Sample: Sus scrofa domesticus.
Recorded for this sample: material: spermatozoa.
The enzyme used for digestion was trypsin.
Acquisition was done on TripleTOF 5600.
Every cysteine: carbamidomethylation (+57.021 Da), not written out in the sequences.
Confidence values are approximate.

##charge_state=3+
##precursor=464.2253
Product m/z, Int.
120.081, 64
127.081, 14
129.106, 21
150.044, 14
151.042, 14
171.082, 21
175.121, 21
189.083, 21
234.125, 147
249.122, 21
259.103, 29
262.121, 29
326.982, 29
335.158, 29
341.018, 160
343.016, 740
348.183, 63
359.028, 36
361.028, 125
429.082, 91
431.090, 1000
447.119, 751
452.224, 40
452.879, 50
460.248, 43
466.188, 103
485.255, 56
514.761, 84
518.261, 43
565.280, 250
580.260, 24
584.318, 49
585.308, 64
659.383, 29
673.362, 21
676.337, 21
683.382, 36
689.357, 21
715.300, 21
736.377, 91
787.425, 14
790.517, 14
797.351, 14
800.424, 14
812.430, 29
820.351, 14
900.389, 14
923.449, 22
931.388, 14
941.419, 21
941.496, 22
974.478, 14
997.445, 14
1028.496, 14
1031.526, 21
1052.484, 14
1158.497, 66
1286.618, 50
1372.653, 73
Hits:
1. NFTSEEVVHSNK - 99%
Mods: none; Chemical formula: C59H91N17O22; Calculated monoisotopic mass: 1389.6525 Da; Precursor error: +1.2 ppm; Bonds covered: 7 of 11; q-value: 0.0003; Protein's organism: Sus scrofa; Order not shown by the fragments: N1-F2, S4-E5, S10-K12
Labelled peaks: 120.081 is F immonium, 234.125 is a2, 262.121 is b2, 348.183 is y3, 485.255 is y4, 514.761 is y9^2+, 565.280 is y10^2+, 584.318 is y5, 683.382 is y6, 812.430 is y7, 923.449 is y8-H2O, 1028.496 is y9